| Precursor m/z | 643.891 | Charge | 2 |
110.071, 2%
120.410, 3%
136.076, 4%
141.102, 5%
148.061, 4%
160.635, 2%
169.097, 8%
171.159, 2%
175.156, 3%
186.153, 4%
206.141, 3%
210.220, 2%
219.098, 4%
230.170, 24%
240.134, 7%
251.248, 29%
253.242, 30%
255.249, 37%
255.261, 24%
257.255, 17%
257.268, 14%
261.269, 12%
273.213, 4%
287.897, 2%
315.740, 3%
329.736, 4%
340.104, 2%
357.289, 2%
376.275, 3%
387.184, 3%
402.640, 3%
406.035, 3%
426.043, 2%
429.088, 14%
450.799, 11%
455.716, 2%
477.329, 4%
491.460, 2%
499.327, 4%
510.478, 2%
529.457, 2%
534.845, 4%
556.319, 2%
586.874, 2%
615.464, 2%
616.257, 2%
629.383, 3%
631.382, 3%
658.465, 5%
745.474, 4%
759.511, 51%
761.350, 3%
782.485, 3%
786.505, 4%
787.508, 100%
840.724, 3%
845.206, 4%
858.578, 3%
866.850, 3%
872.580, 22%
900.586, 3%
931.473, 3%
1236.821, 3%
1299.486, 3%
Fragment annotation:
- y1, 148.06
- y2, 219.10
- y4, 387.18
- b2, 658.47
- b3, 787.51
- b4, 900.59
- b4^2+, 450.80
- b5^2+, 499.33
- b6^2+, 534.85
- a3, 759.51
- internal PAA, 240.13
- intact tag, 230.17
Proposed peptide: [+229.1629]-K[+229.1629]AEIPAAE
Conf.: 95%
PTMs: a TMT 6/10/11-plex tag on the N-terminus and a TMT 6/10/11-plex tag on K1
Chemical formula: C52[13C]8H101N11[15N]2O17
Calculated monoisotopic mass: 1285.7647 Da
Explained intensity: 40%
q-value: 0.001
From protein: Lipoyl synthase, mitochondrial (LIAS, A0A3Q2CKL4)
Protein positions: 379-386
Taxon: Cyprinodon variegatus
Measured neutral mass: 1285.767 Da
Residues the ladder does not order: K1-A2

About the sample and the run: The sample is from Cyprinodon variegatus. Experimental condition: run type: fraction series; material: liver; sex: male; TMT mix: 5 ethinyl estradiol 100 ng/L pools and 5 solvent control (DMSO) pools; time: 7 days exposure. Proteolytic enzyme: trypsin. What were the spectra measured on? LTQ Orbitrap Elite.